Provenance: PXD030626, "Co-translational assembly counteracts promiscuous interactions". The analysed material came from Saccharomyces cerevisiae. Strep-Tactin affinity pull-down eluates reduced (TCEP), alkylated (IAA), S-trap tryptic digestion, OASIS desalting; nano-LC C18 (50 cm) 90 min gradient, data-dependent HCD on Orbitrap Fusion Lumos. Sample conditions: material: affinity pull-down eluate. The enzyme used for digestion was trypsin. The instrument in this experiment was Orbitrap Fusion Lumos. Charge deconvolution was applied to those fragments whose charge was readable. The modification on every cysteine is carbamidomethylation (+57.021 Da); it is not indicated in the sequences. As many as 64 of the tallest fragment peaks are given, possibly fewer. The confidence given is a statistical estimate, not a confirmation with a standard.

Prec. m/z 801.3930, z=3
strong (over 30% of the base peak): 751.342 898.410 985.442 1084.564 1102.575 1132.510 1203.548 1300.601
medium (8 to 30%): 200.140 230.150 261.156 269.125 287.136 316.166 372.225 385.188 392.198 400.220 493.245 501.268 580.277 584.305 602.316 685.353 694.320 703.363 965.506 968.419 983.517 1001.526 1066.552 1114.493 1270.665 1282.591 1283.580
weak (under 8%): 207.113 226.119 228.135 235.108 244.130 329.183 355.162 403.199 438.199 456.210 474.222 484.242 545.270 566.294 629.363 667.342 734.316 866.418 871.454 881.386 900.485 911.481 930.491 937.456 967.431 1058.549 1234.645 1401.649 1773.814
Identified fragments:
  200.140 NI-CO internal
  207.113 FS-CO internal
  228.135 NI internal
  230.150 TK internal
  235.108 FS internal
  244.130 y2-NH3
  261.156 y2
  269.125 b3-H2O
  287.136 b3
  316.166 PAF internal
  329.183 TNI internal
  372.225 a4
  392.198 y3
  400.220 b4
  403.199 PAFS internal
  474.222 PSSTT internal
  484.242 b5-NH3
  493.245 y4
  501.268 b5
  580.277 y5
  629.363 b6
  694.320 y6
  734.316 y7-NH3
  751.342 y7
  881.386 y8-NH3
  898.410 y8
  900.485 b9
  967.431 y9-H2O
  968.419 y9-NH3
  983.517 b10-H2O
  985.442 y9
  1001.526 b10
  1084.564 b11-H2O
  1102.575 b11
  1114.493 y10-H2O
  1132.510 y10
  1203.548 y11
  1270.665 b13
  1282.591 y12-H2O
  1283.580 y12-NH3
  1300.601 y12
  1401.649 y13
  1773.814 y17
First choice: ATNITKPSSTTPAFSFGNSTMNK, 99%
Elemental formula: C103H164N28O36S
Error: -0.5 ppm
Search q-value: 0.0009
Source protein: Nucleoporin NUP159 (NUP159, P40477)
Organism: Saccharomyces cerevisiae
Order taken from the database: A1-N3, P7-S9, N22-K23